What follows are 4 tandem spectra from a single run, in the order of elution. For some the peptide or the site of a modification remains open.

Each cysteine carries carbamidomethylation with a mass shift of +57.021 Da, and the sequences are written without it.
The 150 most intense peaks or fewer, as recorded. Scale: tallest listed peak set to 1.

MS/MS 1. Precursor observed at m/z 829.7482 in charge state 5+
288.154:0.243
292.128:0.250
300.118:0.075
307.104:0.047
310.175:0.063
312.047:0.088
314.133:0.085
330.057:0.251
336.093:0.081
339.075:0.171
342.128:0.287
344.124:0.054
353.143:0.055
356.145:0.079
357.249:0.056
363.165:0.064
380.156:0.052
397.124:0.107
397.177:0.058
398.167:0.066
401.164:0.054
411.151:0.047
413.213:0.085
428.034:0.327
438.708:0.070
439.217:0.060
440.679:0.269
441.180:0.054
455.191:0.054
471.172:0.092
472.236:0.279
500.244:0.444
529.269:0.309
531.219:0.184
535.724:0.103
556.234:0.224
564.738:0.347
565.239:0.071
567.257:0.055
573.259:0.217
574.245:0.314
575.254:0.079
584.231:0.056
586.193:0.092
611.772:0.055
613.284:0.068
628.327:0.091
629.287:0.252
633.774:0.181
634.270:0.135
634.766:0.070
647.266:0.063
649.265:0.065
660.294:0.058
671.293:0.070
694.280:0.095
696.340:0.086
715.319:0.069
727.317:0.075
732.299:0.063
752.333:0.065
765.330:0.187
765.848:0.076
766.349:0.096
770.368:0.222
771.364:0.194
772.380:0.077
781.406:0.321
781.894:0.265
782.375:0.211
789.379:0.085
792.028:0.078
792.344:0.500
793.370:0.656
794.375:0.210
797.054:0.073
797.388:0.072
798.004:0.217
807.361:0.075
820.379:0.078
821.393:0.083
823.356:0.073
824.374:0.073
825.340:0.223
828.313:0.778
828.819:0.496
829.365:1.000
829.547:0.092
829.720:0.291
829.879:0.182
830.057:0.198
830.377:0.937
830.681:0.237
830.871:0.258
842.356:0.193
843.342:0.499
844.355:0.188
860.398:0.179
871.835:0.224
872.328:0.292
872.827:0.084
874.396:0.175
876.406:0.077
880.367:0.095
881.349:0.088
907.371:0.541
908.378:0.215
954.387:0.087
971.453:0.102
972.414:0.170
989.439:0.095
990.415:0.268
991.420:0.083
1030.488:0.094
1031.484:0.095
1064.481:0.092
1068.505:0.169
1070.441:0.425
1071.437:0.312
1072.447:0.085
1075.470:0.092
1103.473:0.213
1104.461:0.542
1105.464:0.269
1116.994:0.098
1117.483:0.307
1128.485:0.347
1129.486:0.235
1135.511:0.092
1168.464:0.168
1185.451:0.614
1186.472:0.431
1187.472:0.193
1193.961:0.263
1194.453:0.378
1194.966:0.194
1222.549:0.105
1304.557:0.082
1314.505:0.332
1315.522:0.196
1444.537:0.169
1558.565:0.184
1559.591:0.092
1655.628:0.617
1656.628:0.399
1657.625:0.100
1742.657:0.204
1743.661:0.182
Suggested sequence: DN[+0.9840]GGKTPGDFNYAYQKPESTTESPDEEDYDYESHEK isolated at M+1 [90%]
Elemental formula: C177H247N43O73 | Cleavages seen: 17 of 35
Identified fragments: 292.128 (internal YQ); 300.118 (internal SPD); 314.133 (internal PES); 342.128 (internal PDE); 356.145 (b8-NH3 2+); 363.165 (internal AYQ); 398.167 (internal YAY); 413.213 (y3); 455.191 (b5-H2O); 471.172 (internal PDEE); 500.244 (y4); 531.219 (internal PGDFN); 535.724 (y8 2+); 556.234 (b6-H2O); 574.245 (b6); 575.254 (b6 isotope); 584.231 (y9-H2O 2+); 586.193 (internal PDEED); 629.287 (y5); 671.293 (b7); 694.280 (internal PGDFNY); 792.344 (y6); 825.340 (b9-H2O); 829.547 (parent 5+); 843.342 (b9); 871.835 (y14 2+); 907.371 (y7); 908.378 (y7 isotope); 972.414 (b10-H2O); 990.415 (b10); 991.420 (b10 isotope); 1070.441 (y8); 1071.437 (y8 isotope); 1072.447 (y8 2nd isotope); 1104.461 (b11); 1105.464 (b11 isotope); 1128.485 (b21-NH3 2+); 1185.451 (y9); 1193.961 (y20 2+); 1194.453 (y20 2+ isotope); 1314.505 (y10); 1558.565 (y12); 1655.628 (y13); 1656.628 (y13 isotope); 1657.625 (y13 2nd isotope); 1742.657 (y14); 1743.661 (y14 isotope)

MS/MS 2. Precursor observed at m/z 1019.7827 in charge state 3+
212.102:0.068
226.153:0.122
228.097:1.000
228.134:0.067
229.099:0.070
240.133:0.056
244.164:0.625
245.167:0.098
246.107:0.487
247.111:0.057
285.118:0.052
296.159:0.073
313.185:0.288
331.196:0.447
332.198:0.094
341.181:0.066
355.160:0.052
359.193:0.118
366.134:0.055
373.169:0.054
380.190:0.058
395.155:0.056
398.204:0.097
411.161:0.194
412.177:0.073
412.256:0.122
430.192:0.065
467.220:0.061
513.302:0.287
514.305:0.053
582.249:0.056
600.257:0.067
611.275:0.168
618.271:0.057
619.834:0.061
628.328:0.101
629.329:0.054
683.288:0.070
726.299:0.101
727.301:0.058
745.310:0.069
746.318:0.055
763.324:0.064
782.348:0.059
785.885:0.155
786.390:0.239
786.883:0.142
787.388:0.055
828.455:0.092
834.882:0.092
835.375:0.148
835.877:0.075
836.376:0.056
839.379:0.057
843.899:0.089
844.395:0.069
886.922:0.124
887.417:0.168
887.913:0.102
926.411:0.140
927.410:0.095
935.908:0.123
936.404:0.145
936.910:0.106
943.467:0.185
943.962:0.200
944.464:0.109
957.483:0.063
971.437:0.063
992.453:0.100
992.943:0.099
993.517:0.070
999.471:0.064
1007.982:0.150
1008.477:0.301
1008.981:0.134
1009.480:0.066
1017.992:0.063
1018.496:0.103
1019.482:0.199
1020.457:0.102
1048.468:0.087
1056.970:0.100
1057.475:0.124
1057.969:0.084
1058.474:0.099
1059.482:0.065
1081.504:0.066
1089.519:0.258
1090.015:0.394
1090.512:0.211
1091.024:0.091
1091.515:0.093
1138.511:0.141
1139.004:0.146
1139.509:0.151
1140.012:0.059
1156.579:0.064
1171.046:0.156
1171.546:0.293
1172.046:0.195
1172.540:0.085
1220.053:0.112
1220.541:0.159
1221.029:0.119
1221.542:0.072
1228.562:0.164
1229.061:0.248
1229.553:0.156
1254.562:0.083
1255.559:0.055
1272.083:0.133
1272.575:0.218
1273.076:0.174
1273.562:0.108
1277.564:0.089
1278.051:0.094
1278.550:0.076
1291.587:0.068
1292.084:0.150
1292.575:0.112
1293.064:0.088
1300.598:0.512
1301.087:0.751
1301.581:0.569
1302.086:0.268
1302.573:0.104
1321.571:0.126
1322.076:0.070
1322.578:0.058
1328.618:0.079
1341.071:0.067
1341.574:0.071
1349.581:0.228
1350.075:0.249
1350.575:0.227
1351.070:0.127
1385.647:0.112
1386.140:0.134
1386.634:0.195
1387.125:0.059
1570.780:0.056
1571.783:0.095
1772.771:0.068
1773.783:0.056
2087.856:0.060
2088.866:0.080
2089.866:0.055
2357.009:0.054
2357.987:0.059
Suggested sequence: STGLGSDYYELSDSRGNAQESLDTVS[+79.9663]PK isolated at M+1 [98%]
Elemental formula: C124H195N34O54P | Cleavages seen: 17 of 27
Identified fragments: 226.153 (y2-H2O); 228.097 (b3-H2O); 228.134 (internal GLG); 229.099 (b3-H2O isotope); 244.164 (y2); 245.167 (y2 isotope); 246.107 (b3); 247.111 (b3 isotope); 313.185 (y3-H3PO4); 331.196 (a4); 332.198 (a4 isotope); 341.181 (b4-H2O); 359.193 (b4); 373.169 (internal LGSD); 398.204 (b5-H2O); 411.161 (y3); 412.256 (y4-H3PO4); 513.302 (y5-H3PO4); 514.305 (y5-H3PO4 isotope); 600.257 (b7-H2O); 611.275 (y5); 618.271 (b7); 628.328 (y6-H3PO4); 629.329 (y6-H3PO4 isotope); 726.299 (y6); 727.301 (y6 isotope); 763.324 (b8-H2O); 782.348 (y14-H2O 2+); 785.885 (y15-H3PO4 2+); 786.390 (y15-H3PO4 2+ isotope); 828.455 (y8-H3PO4); 834.882 (y15 2+); 839.379 (y7); 886.922 (y17-H3PO4 2+); 887.417 (y17-H3PO4 2+ isotope); 887.913 (y17-H3PO4 2+ 2nd isotope); 926.411 (y8); 927.410 (y8 isotope); 935.908 (y17 2+); 936.404 (y17 2+ isotope); 936.910 (y17 2+ 2nd isotope); 943.467 (y18-H3PO4 2+); 943.962 (y18-H3PO4 2+ isotope); 944.464 (y18-H3PO4 2+ 2nd isotope); 957.483 (y9-H3PO4); 992.453 (y18 2+); 1007.982 (y19-H3PO4 2+); 1008.477 (y19-H3PO4 2+ isotope); 1008.981 (y19-H3PO4 2+ 2nd isotope); 1009.480 (y19-H3PO4 2+ 3rd isotope); 1048.468 (y19-NH3 2+); 1056.970 (y19 2+); 1057.475 (y19 2+ isotope); 1057.969 (y19 2+ 2nd isotope); 1058.474 (y19 2+ 3rd isotope); 1089.519 (y20-H3PO4 2+); 1090.015 (y20-H3PO4 2+ isotope); 1090.512 (y20-H3PO4 2+ 2nd isotope); 1138.511 (y20 2+); 1139.004 (y20 2+ isotope); 1139.509 (y20 2+ 2nd isotope); 1140.012 (y20 2+ 3rd isotope); 1156.579 (y11-H3PO4); 1171.046 (y21-H3PO4 2+); 1171.546 (y21-H3PO4 2+ isotope); 1172.046 (y21-H3PO4 2+ 2nd isotope); 1172.540 (y21-H3PO4 2+ 3rd isotope); 1220.053 (y21 2+); 1228.562 (y22-H3PO4 2+); 1229.061 (y22-H3PO4 2+ isotope); 1229.553 (y22-H3PO4 2+ 2nd isotope); 1254.562 (y11); 1255.559 (y11 isotope); 1272.083 (y23-H3PO4 2+); 1272.575 (y23-H3PO4 2+ isotope); 1273.076 (y23-H3PO4 2+ 2nd isotope); 1273.562 (b12); 1277.564 (y22 2+); 1300.598 (y24-H3PO4 2+); 1341.071 (y24-NH3 2+); 1341.574 (y24-NH3 2+ isotope); 1349.581 (y24 2+); 1350.075 (y24 2+ isotope); 1350.575 (y24 2+ 2nd isotope); 1351.070 (y24 2+ 3rd isotope); 1385.647 (y26-H3PO4 2+); 1386.140 (y26-H3PO4 2+ isotope); 1386.634 (y26-H3PO4 2+ 2nd isotope); 1387.125 (y26-H3PO4 2+ 3rd isotope); 1570.780 (y15-H3PO4); 1571.783 (y15-H3PO4 isotope)

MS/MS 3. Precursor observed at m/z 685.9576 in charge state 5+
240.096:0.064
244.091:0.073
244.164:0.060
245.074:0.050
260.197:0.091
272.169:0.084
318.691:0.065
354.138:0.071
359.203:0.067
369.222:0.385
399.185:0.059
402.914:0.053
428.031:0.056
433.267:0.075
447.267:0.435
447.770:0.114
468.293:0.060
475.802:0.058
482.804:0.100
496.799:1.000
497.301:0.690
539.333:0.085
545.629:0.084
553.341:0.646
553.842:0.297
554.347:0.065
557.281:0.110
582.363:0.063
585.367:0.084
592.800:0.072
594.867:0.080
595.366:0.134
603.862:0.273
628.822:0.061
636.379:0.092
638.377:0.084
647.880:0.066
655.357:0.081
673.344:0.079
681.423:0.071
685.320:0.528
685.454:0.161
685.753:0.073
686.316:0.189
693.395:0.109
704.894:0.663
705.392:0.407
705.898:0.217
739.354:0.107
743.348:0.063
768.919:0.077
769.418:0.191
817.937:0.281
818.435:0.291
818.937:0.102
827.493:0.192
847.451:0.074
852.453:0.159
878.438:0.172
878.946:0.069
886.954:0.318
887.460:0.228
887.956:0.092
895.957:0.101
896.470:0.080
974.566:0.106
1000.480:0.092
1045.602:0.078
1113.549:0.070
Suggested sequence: RRPTPATLVLTSDQSS[+79.9663]PEVDEDRIPNPLLK isolated at M+1 [85%] / RRPTPATLVLTSDQS[+79.9663]SPEVDEDRIPNPLLK isolated at M+1 [5%]
Elemental formula: C144H243N42O52P | Cleavages seen: 12 of 29
Identified fragments (first sequence): 244.091 (internal DQ); 245.074 (internal DE); 260.197 (y2); 402.914 (b11 3+); 447.267 (b8 2+); 447.770 (b8 2+ isotope); 475.802 (y8 2+); 496.799 (b9 2+); 497.301 (b9 2+ isotope); 545.629 (y14 3+); 553.341 (b10 2+); 553.842 (b10 2+ isotope); 554.347 (b10 2+ 2nd isotope); 594.867 (b11-H2O 2+); 595.366 (b11-NH3 2+); 603.862 (b11 2+); 638.377 (b12-H2O 2+); 655.357 (y11 2+); 681.423 (y6); 685.753 (parent 5+); 704.894 (b13 2+); 705.392 (b13 2+ isotope); 705.898 (b13 2+ 2nd isotope); 768.919 (b14 2+); 769.418 (y13 2+); 817.937 (y14 2+); 818.435 (y14 2+ isotope); 818.937 (y14 2+ 2nd isotope); 852.453 (y15-H3PO4 2+); 895.957 (b16 2+); 974.566 (b9-H2O); 1000.480 (b18-NH3 2+)

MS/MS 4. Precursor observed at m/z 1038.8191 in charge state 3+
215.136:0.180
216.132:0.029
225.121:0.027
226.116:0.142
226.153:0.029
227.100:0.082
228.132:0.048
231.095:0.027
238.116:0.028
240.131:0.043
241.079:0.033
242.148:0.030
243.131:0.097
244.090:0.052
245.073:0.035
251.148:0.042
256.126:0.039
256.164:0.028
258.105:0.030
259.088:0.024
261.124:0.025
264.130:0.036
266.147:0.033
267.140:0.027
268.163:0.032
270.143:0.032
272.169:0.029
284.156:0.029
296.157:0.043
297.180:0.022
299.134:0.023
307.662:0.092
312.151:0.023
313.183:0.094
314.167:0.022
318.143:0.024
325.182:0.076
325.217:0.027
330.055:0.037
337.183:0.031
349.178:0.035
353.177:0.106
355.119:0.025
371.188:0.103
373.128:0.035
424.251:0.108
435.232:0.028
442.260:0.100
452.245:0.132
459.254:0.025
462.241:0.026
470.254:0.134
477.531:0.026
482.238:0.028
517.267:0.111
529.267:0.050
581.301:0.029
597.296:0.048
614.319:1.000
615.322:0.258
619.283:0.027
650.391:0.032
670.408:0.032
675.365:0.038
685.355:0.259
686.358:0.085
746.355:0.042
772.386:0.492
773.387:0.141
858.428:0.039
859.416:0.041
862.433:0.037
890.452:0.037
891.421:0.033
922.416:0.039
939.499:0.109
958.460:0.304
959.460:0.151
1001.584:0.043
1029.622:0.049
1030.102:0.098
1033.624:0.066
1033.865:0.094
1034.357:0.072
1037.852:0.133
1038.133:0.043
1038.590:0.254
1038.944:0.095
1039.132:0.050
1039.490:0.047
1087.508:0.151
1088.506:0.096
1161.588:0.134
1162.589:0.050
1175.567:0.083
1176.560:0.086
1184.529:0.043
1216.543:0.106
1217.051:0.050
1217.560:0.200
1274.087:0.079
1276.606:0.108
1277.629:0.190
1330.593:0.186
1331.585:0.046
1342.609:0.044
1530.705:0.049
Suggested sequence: ELAGVLPQ[+0.9840]VHGS[+79.9663]WESLNEEWSAPPASSR [45%] / ELAGVLPQVHGS[+79.9663]WESLNEEWSAPPASSR isolated at M+1 [40%]
Identified fragments (first sequence): 215.136 (a2); 225.121 (b2-H2O); 227.100 (internal PQ[+0.9840]); 228.132 (internal LN); 231.095 (internal EE-CO); 238.116 (internal SAP-H2O); 241.079 (internal EE-H2O); 242.148 (internal LAG); 243.131 (b2); 244.090 (internal NE); 256.126 (internal SAP); 259.088 (internal EE); 266.147 (internal APP); 296.157 (b3-H2O); 307.662 (y6 2+); 314.167 (b3); 337.183 (internal APPA); 349.178 (y3); 353.177 (b4-H2O); 355.119 (internal NEE-H2O); 371.188 (b4); 373.128 (internal NEE); 442.260 (a5); 452.245 (b5-H2O); 470.254 (b5); 517.267 (y5); 597.296 (y6-NH3); 614.319 (y6); 615.322 (y6 isotope); 685.355 (y7); 686.358 (y7 isotope); 772.386 (y8); 773.387 (y8 isotope); 958.460 (y9); 959.460 (y9 isotope); 1087.508 (y10); 1088.506 (y10 isotope); 1216.543 (y11); 1274.087 (y23-H3PO4 2+); 1330.593 (y12); 1331.585 (y12 isotope); 1530.705 (y14)

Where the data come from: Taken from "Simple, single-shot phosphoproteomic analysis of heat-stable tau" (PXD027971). Species in the dataset: Macaca mulatta and Rattus norvegicus. Protease: trypsin. Which instrument? Q Exactive.